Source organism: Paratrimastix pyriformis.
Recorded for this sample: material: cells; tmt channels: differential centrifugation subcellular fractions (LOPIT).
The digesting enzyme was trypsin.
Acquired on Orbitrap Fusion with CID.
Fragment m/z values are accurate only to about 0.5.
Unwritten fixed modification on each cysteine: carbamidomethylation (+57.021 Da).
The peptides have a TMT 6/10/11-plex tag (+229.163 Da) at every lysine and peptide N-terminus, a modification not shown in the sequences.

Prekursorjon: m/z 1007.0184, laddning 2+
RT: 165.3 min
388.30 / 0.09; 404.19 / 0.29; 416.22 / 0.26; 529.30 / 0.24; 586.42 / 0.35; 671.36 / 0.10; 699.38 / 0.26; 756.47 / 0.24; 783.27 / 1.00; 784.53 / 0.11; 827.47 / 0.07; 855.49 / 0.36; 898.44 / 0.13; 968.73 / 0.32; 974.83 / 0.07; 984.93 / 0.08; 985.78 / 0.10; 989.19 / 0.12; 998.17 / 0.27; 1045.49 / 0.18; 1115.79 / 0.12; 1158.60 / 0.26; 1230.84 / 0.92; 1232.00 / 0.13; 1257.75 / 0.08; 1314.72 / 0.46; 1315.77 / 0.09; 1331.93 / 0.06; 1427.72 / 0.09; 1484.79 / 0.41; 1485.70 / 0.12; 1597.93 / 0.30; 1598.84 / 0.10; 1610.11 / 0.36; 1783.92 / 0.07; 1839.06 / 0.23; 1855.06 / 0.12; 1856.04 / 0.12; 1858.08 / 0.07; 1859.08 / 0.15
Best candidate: WLGLGVIFDTYDNDR (confidence 0.99)
Modified residues: only the fixed ones
Molecular formula: C90[13C]4H138N21[15N]O27
Backbone bonds with an ion: 12 of 14
Observed mass: 2012.022 Da
Order not shown by the fragments: Y11-D12, N13-D14
Labelled peaks:
388.30 / 0.09 = a1; 404.19 / 0.29 = y3; 416.22 / 0.26 = b1; 529.30 / 0.24 = b2; 586.42 / 0.35 = b3; 671.36 / 0.10 = a4; 699.38 / 0.26 = b4; 756.47 / 0.24 = b5; 783.27 / 1.00 = y6; 784.53 / 0.11 = none; 827.47 / 0.07 = a6; 855.49 / 0.36 = b6; 898.44 / 0.13 = y7; 968.73 / 0.32 = b7; 974.83 / 0.07 = none; 984.93 / 0.08 = none; 985.78 / 0.10 = none; 989.19 / 0.12 = none; 998.17 / 0.27 = precursor-18(2+); 1045.49 / 0.18 = y8; 1115.79 / 0.12 = b8; 1158.60 / 0.26 = y9; 1230.84 / 0.92 = b9; 1232.00 / 0.13 = b9 iso1; 1257.75 / 0.08 = y10; 1314.72 / 0.46 = y11; 1315.77 / 0.09 = y11 iso1; 1331.93 / 0.06 = b10; 1427.72 / 0.09 = y12; 1484.79 / 0.41 = y13; 1485.70 / 0.12 = y13 iso1; 1597.93 / 0.30 = y14; 1598.84 / 0.10 = y14 iso1; 1610.11 / 0.36 = b12; 1783.92 / 0.07 = none; 1839.06 / 0.23 = b14; 1855.06 / 0.12 = none; 1856.04 / 0.12 = none; 1858.08 / 0.07 = none; 1859.08 / 0.15 = none